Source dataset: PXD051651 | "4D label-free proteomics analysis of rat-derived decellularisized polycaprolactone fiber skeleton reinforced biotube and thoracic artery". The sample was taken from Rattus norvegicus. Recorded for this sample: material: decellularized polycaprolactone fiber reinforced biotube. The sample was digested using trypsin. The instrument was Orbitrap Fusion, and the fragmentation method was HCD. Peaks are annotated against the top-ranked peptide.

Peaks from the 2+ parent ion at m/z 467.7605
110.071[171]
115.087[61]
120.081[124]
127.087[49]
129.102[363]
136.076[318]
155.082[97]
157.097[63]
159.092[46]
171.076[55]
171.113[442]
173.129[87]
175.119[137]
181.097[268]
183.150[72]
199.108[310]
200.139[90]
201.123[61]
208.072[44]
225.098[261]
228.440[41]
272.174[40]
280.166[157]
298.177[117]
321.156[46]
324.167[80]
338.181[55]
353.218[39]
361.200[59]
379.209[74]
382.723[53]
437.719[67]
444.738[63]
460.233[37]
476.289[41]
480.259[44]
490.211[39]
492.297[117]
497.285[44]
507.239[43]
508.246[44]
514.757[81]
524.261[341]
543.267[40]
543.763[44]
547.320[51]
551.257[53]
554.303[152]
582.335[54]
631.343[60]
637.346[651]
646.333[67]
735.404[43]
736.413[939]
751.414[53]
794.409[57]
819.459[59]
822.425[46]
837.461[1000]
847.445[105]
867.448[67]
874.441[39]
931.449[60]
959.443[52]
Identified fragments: 175.12 [y_1 +R], 338.18 [y_2 +Y], 524.26 [y_3 +W], 637.35 [y_4 +I], 736.41 [y_5 +V], 837.46 [y_6 +T], 199.11 [b_2 +PT], 298.18 [b_3 +V], 321.16 [y_2-17], 507.24 [y_3-17], 181.10 [b_2-18], 280.17 [b_3-18], 171.11 [a_2], 173.13 [TV-28 internal], 201.12 [TV internal], 136.08 [imm. Y], 159.09 [imm. W]
Best candidate: PTVIWYR (confidence 99%)
Chemical formula: C46H67N11O10
Precursor mass error: -0.8 ppm
Observed mass: 933.506 Da